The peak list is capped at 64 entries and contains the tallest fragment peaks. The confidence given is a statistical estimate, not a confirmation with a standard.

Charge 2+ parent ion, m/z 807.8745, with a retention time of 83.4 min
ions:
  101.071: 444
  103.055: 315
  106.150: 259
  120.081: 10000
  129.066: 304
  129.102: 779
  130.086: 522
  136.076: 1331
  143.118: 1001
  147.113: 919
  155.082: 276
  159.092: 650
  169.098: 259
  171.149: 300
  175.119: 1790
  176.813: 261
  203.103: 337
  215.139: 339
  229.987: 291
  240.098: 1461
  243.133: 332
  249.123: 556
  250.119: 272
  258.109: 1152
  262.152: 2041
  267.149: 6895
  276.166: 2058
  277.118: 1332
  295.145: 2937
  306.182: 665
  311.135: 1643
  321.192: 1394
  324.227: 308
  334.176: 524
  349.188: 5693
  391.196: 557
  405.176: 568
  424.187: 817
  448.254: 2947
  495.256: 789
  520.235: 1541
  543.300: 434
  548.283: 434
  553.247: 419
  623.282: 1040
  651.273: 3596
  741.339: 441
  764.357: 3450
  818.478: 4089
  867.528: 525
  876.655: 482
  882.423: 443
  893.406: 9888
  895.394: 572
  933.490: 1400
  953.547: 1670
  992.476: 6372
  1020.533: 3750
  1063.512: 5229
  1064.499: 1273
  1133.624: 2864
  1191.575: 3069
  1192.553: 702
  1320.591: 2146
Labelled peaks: 175.119 y1 +R; 262.152 y2 +S; 391.196 y3 +E; 520.235 y4 +E; 651.273 y5 +M; 764.357 y6 +I; 893.406 y7 +E; 992.476 y8 +V; 1063.512 y9 +A; 1191.575 y10 +Q; 295.145 b2 +FF; 424.187 b3 +E; 623.282 b5 +QA; 267.149 a2; 215.139 int. EI-CO; 240.098 int. EQ-H2O; 243.133 int. EI; 249.123 int. FE-CO; 258.109 int. EQ; 277.118 int. FE; 405.176 int. FEQ; 101.071 Q immonium; 120.081 F immonium
Best hit: FFEQAVEIMEESR (confident, 99%)
Mods: none; Formula: C71H107N17O24S; Calculated monoisotopic mass: 1613.7396 Da; Precursor mass error: -3.2 ppm; Explained intensity: 59%; Backbone bonds with an ion: 11 of 12; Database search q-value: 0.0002; From protein: Caldesmon-related protein (Crtp, Q9U484); Species: Drosophila melanogaster; Precursor neutral mass: 1613.734 Da

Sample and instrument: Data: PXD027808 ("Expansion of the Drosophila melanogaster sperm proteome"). Source species: Drosophila melanogaster. Cleaved with trypsin. Mass spectrometer used: Q Exactive.